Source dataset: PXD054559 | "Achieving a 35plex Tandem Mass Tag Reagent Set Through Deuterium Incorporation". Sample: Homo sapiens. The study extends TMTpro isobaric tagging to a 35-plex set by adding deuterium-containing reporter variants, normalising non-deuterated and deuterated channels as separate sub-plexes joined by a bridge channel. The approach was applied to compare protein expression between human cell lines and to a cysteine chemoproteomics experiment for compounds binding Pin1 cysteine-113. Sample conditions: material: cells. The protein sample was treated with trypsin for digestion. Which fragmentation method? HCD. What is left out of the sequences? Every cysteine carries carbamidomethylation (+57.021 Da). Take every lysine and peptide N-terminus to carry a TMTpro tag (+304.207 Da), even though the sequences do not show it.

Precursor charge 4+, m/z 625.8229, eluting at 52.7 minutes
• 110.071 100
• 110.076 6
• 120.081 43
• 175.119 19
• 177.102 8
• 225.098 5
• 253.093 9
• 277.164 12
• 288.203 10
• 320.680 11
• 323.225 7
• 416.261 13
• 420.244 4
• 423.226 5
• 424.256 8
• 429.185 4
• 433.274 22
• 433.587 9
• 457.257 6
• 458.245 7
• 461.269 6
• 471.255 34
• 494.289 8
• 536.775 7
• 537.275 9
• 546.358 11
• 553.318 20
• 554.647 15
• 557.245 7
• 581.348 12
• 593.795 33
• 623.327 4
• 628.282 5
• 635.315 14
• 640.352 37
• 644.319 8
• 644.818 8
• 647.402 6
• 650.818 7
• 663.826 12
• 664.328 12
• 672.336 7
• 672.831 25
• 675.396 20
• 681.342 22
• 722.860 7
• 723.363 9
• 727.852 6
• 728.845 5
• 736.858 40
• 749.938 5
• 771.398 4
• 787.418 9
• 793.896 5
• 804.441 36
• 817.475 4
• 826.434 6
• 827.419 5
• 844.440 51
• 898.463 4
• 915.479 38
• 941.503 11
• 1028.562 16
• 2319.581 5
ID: QLEEHMNTGQLAGFSHQIR (near certain, 99%)
Modifications: only the fixed ones
Chemical formula: C101[13C]7H171N31[15N]2O33S
Calculated mass: 2499.2613 Da
Precursor error: +0.5 ppm
Intensity explained: 78%
Protein: Kinetochore-associated protein 1 (KNTC1, P50748)
Residues: 2107-2125
Observed mass: 2499.262 Da
Fragment annotation:
• 110.071 100 [imm H]
• 110.076 6 [unassigned]
• 120.081 43 [imm F]
• 175.119 19 [y1]
• 177.102 8 [unassigned]
• 225.098 5 [internal SH]
• 253.093 9 [unassigned]
• 277.164 12 [y4^2+]
• 288.203 10 [y2]
• 320.680 11 [y5^2+]
• 323.225 7 [unassigned]
• 416.261 13 [y3]
• 420.244 4 [unassigned]
• 423.226 5 [unassigned]
• 424.256 8 [unassigned]
• 429.185 4 [internal GFSH]
• 433.274 22 [b1]
• 433.587 9 [unassigned]
• 457.257 6 [unassigned]
• 458.245 7 [y8^2+]
• 461.269 6 [unassigned]
• 471.255 34 [b5^2+]
• 494.289 8 [unassigned]
• 536.775 7 [b6^2+]
• 537.275 9 [b6^2+ M+1]
• 546.358 11 [b2]
• 553.318 20 [y4]
• 554.647 15 [unassigned]
• 557.245 7 [unassigned]
• 581.348 12 [unassigned]
• 593.795 33 [b7^2+]
• 623.327 4 [y5-17]
• 628.282 5 [unassigned]
• 635.315 14 [b8-18^2+]
• 640.352 37 [y5]
• 644.319 8 [b8^2+]
• 644.818 8 [b8^2+ M+1]
• 647.402 6 [a3]
• 650.818 7 [unassigned]
• 663.826 12 [b9-18^2+]
• 664.328 12 [b9-18^2+ M+1]
• 672.336 7 [unassigned]
• 672.831 25 [b9^2+]
• 675.396 20 [b3]
• 681.342 22 [unassigned]
• 722.860 7 [unassigned]
• 723.363 9 [unassigned]
• 727.852 6 [b10-18^2+]
• 728.845 5 [unassigned]
• 736.858 40 [b10^2+]
• 749.938 5 [unassigned]
• 771.398 4 [unassigned]
• 787.418 9 [y6]
• 793.896 5 [unassigned]
• 804.441 36 [b4]
• 817.475 4 [unassigned]
• 826.434 6 [y7-18]
• 827.419 5 [y7-17]
• 844.440 51 [y7]
• 898.463 4 [unassigned]
• 915.479 38 [y8]
• 941.503 11 [b5]
• 1028.562 16 [y9]
• 2319.581 5 [unassigned]